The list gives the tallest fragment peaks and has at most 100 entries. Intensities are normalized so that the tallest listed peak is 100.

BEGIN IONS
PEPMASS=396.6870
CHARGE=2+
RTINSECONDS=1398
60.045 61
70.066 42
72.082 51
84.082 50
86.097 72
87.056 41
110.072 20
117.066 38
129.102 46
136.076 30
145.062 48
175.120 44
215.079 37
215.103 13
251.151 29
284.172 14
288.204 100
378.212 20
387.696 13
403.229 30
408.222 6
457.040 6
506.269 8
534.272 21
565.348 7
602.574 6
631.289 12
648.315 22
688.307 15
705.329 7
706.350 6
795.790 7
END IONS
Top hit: SGNMDLR
Chance of being right: 0.99
Formula: C30H53N11O12S
Mass error: -0.2 ppm
Explained intensity: 56%
Bond coverage: 6 of 6
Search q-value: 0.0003
From protein: Myosin-A (MyoA, Q8IDR3)
Precursor neutral mass: 791.359 Da
Fragment ions:
- a1, 60.05
- immonium L/I, 86.10
- immonium N, 87.06
- a2, 117.07
- b2, 145.06
- y1, 175.12
- y2, 288.20
- y3, 403.23
- y4, 534.27
- y5-NH3, 631.29
- y5, 648.32
- y6-NH3, 688.31
- y6, 705.33

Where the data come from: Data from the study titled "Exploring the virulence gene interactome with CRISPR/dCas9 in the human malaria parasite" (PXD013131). Species sampled: Plasmodium falciparum 3D7. Experimental condition: strain: 3D7. Digestion enzyme: trypsin. These are HCD spectra acquired on Q Exactive HF-X.